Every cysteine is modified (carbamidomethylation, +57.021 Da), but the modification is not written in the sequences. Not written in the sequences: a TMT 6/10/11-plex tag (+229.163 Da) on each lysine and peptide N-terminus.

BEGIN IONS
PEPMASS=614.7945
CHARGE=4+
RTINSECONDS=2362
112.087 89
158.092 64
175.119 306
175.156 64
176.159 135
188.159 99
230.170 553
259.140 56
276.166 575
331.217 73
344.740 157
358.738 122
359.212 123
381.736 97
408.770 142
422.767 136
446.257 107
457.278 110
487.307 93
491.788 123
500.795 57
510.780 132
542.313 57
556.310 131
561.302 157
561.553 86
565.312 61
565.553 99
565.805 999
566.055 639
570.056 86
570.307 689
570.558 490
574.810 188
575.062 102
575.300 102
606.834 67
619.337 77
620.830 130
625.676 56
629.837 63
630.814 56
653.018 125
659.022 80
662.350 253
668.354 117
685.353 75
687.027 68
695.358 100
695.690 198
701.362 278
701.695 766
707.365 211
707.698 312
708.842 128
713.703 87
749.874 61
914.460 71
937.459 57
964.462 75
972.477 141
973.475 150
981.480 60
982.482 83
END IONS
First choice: EKQS(ph)S(ph)EEEEKETR - very high
Calculated mass: 2455.1489 Da | Mass error: -0.0 ppm | Protein match: Zinc transporter SLC39A7 (SLC39A7, Q92504) | Species: Homo sapiens
Peaks accounted for: 112.087 immonium R-NH3, 158.092 y_1-NH3, 175.119 y_1, 230.170 tag ion, 259.140 y_2-NH3, 276.166 y_2, 331.217 a_1, 358.738 b_2^2+, 359.212 b_1, 381.736 y_4^2+, 422.767 b_3^2+, 446.257 y_5^2+, 457.278 b_4-H3PO4^2+, 510.780 y_6^2+, 575.300 y_7^2+, 630.814 y_8-H2O^2+

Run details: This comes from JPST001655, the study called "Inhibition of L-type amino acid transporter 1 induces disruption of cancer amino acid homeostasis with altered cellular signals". Species of origin: Homo sapiens. The sample: material: biliary tract cancer cells; strain: KKU-100; time: 30 min; extract: Fe(III)-IMAC phosphopeptide enrichment. The proteins were cleaved with trypsin. Acquisition instrument: Q Exactive.